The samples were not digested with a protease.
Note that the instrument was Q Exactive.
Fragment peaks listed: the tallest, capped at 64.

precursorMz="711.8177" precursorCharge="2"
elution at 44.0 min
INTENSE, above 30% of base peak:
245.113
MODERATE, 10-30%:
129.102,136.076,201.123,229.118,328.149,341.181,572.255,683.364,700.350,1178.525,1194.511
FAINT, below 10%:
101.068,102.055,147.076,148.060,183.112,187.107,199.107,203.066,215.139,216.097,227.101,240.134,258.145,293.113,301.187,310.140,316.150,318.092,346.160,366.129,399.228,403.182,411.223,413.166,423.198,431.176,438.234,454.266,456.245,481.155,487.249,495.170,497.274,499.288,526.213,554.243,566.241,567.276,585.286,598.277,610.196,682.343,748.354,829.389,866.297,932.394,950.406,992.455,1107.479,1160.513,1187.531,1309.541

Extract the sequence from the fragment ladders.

The precursor, m/z 711.8177 with charge state 2+, has neutral mass 1421.621 Da.

y ions in order from the C-terminus, measured from water plus a proton (19.018):
y1 148.060: +129.042 = E
y2 245.113: +97.053 = P
y3 346.160: +101.047 = T
y5 572.255: +226.095 = a mass that would fit E + P
y6 700.350: +128.095 = K
y7 829.389: +129.039 = E
y8 992.455: +163.066 = Y
y9 1107.479: +115.024 = D
y10 1194.511: +87.032 = S
y11 1309.541: +115.030 = D
End of the y ladder to MH+: 113.09 = L/I

b series, N-terminal residue first, counted from a proton (1.007):
b2 229.118: +228.111 = a mass that would fit D + L/I, or E + V, or M + P
b3 316.150: +87.032 = S
b4 431.176: +115.026 = D
b ion 1178.525: +747.349 = a stretch that the mass alone does not identify
Taking water and the last b ion from MH+ leaves 226.09 = a mass that would fit E + P

Putting the steps together: LDSDYEK<226.095>TPE. This is not a full sequence. Any L could be I.

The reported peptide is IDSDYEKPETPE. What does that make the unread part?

PE weighs 226.095, for the gap of 226.095.
Whole peptide: calculated 1421.620 Da, measured 1421.621.

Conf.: secure, 99%
Fragment matches:
148.060	y1+
245.113	y2+
346.160	y3+
572.255	y5+
700.350	y6+
829.389	y7+
992.455	y8+
1107.479	y9+
554.243	y9++
1194.511	y10+
1309.541	y11+
229.118	b2+
316.150	b3+
431.176	b4+
1178.525	b10+
227.101	y2-H2O+
328.149	y3-H2O+
682.343	y6-H2O+
413.166	b4-H2O+
1160.513	b10-H2O+
201.123	a2+
403.182	a4+
199.107	internal TP
203.066	internal DS
240.134	internal EK-H2O
258.145	internal EK
293.113	internal YE
318.092	internal DSD
366.129	internal SDY
456.245	internal KPET
481.155	internal DSDY
495.170	internal SDYE
102.055	E immonium
136.076	Y immonium